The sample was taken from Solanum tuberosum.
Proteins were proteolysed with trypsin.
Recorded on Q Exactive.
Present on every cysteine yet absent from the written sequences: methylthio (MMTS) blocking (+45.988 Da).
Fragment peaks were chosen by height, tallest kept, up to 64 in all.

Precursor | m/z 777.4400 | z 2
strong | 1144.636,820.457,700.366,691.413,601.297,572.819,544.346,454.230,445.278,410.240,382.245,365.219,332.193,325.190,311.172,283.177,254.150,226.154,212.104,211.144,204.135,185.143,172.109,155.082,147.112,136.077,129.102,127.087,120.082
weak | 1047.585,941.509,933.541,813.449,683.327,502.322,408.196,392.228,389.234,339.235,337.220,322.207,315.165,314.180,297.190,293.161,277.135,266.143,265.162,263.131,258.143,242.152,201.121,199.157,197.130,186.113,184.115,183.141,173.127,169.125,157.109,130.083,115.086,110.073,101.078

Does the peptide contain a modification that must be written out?
Modifications to report: none.

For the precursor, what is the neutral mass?
1552.865 Da. Working: subtract the proton mass 1.00728 from the m/z, then multiply by 2.

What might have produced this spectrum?
VGPGVPNIEFVLQGK [secure, 99%]

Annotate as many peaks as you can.
imm F	120.082
a2	129.102
y1	147.112
y2	204.135
int(GPG)	212.104
a3	226.154
b3	254.150
a4	283.177
b4-18	293.161
b4	311.172
y3-17	315.165
int(PNI)	325.190
y3	332.193
a5	382.245
b5-18	392.228
b5	410.240
y4	445.278
int(PNIE)	454.230
y5	544.346
y10^2	572.819
int(PNIEF)	601.297
y6	691.413
int(PNIEFV)	700.366
y7	820.457
y8	933.541
y9	1047.585
y10	1144.636

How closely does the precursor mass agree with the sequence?
Calculation gives m/z 777.4379, hence an error of +2.6 ppm.

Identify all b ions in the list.
b3, b4 and b5.

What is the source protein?
Peptidase A1 domain-containing protein (KY290_001705, A0ABQ7WMX8), residues 344 to 358; number of other genes with the same peptide: 1.